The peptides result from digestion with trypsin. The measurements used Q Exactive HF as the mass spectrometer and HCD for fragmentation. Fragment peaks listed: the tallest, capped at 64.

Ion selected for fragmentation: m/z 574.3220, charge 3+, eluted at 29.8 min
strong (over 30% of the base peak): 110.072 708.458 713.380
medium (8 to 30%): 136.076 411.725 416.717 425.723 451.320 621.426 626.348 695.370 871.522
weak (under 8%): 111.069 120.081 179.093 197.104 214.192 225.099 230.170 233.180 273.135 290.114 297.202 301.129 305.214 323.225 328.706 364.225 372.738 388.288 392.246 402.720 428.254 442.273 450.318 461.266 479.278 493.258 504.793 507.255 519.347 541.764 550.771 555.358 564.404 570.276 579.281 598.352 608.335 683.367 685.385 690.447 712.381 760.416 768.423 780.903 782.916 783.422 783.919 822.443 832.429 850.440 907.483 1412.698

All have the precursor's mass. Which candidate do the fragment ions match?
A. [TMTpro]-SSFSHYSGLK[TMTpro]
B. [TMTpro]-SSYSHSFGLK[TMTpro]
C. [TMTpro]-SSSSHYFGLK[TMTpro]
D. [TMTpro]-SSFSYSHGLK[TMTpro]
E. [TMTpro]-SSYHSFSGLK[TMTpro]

Answer: A
Totals of matched b and y ions: 15 for A, 7 for B, 7 for C, 10 for D and 9 for E.

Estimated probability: 0.99
Labelled peaks: H immonium (110.072); F immonium (120.081); Y immonium (136.076); int(SH-28) (197.104); int(SH) (225.099); int(HY-28) (273.135); int(HY) (301.129); intact tag (305.214); b1 (392.246); b5-18^2 (416.717); b5^2 (425.723); y1 (451.320); b2-18 (461.266); b2 (479.278); y6^2 (504.793); b6^2 (507.255); b7-18^2 (541.764); b7^2 (550.771); y2 (564.404); b8-18^2 (570.276); b8^2 (579.281); a3 (598.352); b3-18 (608.335); y3 (621.426); b3 (626.348); a4 (685.385); y4-18 (690.447); b4-18 (695.370); y4 (708.458); b4 (713.380); a5 (822.443); b5-18 (832.429); b5 (850.440); y5 (871.522)